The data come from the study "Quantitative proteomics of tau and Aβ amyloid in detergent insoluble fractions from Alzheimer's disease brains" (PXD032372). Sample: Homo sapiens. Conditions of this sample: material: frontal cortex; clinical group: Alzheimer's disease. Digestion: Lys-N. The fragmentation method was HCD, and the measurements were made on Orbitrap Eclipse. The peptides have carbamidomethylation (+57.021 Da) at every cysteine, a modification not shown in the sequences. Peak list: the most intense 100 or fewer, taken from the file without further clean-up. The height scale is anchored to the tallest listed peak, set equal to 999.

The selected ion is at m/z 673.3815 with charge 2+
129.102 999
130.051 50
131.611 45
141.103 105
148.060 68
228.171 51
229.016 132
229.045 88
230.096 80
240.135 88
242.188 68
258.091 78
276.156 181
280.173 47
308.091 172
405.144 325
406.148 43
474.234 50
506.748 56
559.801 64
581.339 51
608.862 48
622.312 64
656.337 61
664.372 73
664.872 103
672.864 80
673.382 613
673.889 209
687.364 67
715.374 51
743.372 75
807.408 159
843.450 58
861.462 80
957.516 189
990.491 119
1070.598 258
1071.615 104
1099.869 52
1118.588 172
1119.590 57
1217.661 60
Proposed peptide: KVKETELELKE
Assignment confidence: 99%
Modifications: none | Calculated monoisotopic mass: 1344.7500 Da | Error: -1.2 ppm | Explained intensity: 44% | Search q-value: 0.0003 | Protein: Septin-8 (SEPTIN8, Q92599) | Position in protein: 351-361 | Order taken from the database: T5-E8
Peaks accounted for: 130.051 = y1-H2O; 148.060 = y1; 228.171 = b2; 276.156 = y2; 559.801 = y9 2+; 664.372 = prec-H2O 2+; 664.872 = prec-NH3 2+; 673.382 = prec 2+; 673.889 = prec 2+ M+1; 743.372 = y6-NH3; 843.450 = y7-H2O; 861.462 = y7; 957.516 = b8; 990.491 = y8; 1070.598 = b9; 1118.588 = y9; 1119.590 = y9 M+1; 1217.661 = y10